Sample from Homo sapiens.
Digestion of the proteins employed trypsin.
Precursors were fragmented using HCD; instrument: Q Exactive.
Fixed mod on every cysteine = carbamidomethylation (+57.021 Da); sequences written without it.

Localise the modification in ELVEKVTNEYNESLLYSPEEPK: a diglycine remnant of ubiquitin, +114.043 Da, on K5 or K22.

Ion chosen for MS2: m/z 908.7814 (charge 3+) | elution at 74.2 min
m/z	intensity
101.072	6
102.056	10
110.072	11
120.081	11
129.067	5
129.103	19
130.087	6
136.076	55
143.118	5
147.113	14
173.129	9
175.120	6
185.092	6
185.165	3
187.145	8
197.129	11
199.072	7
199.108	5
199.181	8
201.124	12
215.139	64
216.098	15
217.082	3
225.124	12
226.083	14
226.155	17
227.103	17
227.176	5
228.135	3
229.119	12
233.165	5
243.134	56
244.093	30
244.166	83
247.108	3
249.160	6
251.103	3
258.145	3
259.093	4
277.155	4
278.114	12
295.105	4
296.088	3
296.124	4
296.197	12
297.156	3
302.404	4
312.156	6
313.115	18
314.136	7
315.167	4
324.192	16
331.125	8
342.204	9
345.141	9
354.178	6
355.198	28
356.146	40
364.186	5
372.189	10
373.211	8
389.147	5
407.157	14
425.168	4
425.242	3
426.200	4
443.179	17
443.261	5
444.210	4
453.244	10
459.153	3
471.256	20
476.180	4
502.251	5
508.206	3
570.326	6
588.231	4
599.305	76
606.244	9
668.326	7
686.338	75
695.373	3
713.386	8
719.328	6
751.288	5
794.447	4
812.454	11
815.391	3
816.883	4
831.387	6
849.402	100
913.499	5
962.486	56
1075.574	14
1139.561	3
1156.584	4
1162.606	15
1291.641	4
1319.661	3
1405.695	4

The site of modification is K5; the peptide is ELVEK[GG]VTNEYNESLLYSPEEPK. It is K5, and not K22, that fits y2 at 244.166, y5 at 599.305 and y7 at 849.402.

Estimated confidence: firm
Peak labels:
102.056,a1
129.103,y1-H2O
130.087,y1-NH3
136.076,immonium Y
147.113,y1
173.129,int. VT-CO
185.092,int. SP
199.072,int. ES-H2O
199.108,int. PE-CO
199.181,int. LL-CO
201.124,int. VT
215.139,a2
216.098,int. TN
217.082,int. ES
225.124,b2-H2O
226.083,int. NE-H2O
226.155,y2-H2O
227.103,int. PE
227.176,int. LL
229.119,int. VE
243.134,b2
244.093,int. NE
244.166,y2
249.160,int. LY-CO
251.103,int. YS
259.093,int. EE
277.155,int. LY
278.114,int. YN
296.124,int. SPE-H2O
297.156,int. VTN-H2O
313.115,int. NES-H2O
314.136,int. SPE
315.167,int. VTN
324.192,b3-H2O
331.125,int. NES
342.204,b3
345.141,int. TNE
354.178,int. EK[GG]-H2O
355.198,y3-H2O
356.146,int. PEE
364.186,int. LYS
372.189,int. EK[GG]
373.211,y3
389.147,int. NEY-H2O
407.157,int. NEY
443.179,int. SPEE
443.261,int. K[GG]VT
444.210,int. VTNE
453.244,int. VEK[GG]-H2O
471.256,int. VEK[GG]
502.251,y4
508.206,int. TNEY
570.326,int. VEK[GG]V
599.305,y5
668.326,y6-H2O
686.338,y6
695.373,b5-H2O
713.386,b5
794.447,b6-H2O
812.454,b6
816.883,b13-NH3++
831.387,y7-H2O
849.402,y7
913.499,b7
962.486,y8
1075.574,y9
1139.561,b9-NH3
1156.584,b9
1162.606,y10
1291.641,y11
1319.661,b10
1405.695,y12